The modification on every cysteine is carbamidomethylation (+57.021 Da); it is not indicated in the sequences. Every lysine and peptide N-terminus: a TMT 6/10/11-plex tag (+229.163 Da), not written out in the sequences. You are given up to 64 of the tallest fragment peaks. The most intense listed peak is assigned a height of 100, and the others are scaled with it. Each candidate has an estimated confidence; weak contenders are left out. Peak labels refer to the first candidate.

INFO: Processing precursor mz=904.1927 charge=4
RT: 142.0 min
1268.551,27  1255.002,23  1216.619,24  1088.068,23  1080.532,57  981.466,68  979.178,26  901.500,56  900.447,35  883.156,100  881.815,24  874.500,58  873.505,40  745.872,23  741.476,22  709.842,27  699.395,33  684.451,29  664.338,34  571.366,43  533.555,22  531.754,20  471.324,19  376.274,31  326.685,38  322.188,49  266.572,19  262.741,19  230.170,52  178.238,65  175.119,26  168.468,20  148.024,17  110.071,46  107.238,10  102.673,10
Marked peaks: y1 +R at 175.12, y2 +F at 322.19, y5 +NLD at 664.34, y8 +TTD at 981.47, y9 +V at 1080.53, b3 +LEV at 571.37, b4 +L at 684.45, b5 +G at 741.48, b6 +C at 901.50, b9 +PMS at 1216.62, b14²⁺ at 900.45, a6 at 873.51, imm(H) at 110.07, tag ion at 230.17
Peptide candidates:
* LEVLGCPMSPVHSYYTQNEVVTTDNLDFR (prob. 90%)
Modified residues: only the fixed ones; Matched intensity: 47%; Cleavages seen: 11 of 28; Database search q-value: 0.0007; Protein: AE binding protein 1 (AEBP1, A0ABI7XDB0); Observed mass: 3612.742 Da; Order not shown by the fragments: L1-V3, P7-S9, P10-Y14, Y15-V20, T22-D24, N25-D27

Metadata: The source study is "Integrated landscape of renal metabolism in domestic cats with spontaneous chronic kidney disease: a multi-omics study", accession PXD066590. The sample was obtained from Felis catus. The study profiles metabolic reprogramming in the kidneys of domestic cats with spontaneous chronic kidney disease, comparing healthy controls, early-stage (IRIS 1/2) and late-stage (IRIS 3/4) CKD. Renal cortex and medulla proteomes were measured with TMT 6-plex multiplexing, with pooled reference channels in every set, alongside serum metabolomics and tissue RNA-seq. Sample details: material: kidney medulla. Proteolysis: trypsin. Recorded on Orbitrap Fusion Lumos.